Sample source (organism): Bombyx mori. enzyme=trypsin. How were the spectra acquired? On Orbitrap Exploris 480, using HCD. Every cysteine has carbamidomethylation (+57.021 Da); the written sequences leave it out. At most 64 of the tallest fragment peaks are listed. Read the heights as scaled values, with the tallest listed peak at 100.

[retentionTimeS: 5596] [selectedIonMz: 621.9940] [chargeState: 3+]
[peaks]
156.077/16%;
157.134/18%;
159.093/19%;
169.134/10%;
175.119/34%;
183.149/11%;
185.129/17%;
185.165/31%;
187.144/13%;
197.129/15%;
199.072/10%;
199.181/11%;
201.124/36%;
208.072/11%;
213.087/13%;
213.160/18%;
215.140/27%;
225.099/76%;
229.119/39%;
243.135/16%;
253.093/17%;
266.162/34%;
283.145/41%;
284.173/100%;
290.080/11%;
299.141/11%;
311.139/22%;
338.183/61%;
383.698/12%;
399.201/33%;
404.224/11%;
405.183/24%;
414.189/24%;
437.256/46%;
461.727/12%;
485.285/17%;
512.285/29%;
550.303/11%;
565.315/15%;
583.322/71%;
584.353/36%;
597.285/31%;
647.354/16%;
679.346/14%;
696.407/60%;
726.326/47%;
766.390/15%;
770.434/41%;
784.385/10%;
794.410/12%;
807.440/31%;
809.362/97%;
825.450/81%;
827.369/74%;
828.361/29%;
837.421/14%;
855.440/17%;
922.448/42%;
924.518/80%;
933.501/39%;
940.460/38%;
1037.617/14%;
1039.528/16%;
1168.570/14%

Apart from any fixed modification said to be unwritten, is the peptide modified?
Nope.

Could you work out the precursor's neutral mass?
Result 1862.960 Da; calc: (m/z − 1.00728) × 3.

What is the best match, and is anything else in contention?
SHLVCETIVEIALDHK
Certainty: 99%

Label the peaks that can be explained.
157.134: internal IA-CO, 185.129: internal IA, 185.165: internal LV-CO, 187.144: internal TI-CO, 197.129: internal TI-H2O, 201.124: internal VE-CO, 213.160: internal LV, 215.140: internal TI, 225.099: b2, 229.119: internal VE, 243.135: internal EI, 253.093: internal DH, 266.162: y2-H2O, 284.173: y2, 290.080: internal CE, 338.183: b3, 399.201: y3, 404.224: y7-H2O++, 405.183: b7-H2O++, 414.189: b7++, 437.256: b4, 461.727: b8-H2O++, 512.285: y4, 565.315: y5-H2O, 583.322: y5, 597.285: b5, 696.407: y6, 726.326: b6, 807.440: y7-H2O, 809.362: b7-H2O, 825.450: y7, 827.369: b7, 922.448: b8-H2O, 924.518: y8, 940.460: b8, 1039.528: b9, 1168.570: b10

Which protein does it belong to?
Programmed cell death protein 4 (A0A8R2M764), residues 167 to 182 (shared; other genes: 1).

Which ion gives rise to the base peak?
The peak at m/z 284.173 is assigned to y2, which represents the last 2 residues (HK), charge 1+.

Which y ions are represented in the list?
y2, y3, y4, y5, y6, y7 and y8.

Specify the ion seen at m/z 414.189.
The peak at m/z 414.189 belongs to b7++, i.e. the first 7 residues (SHLVCET), charge 2+.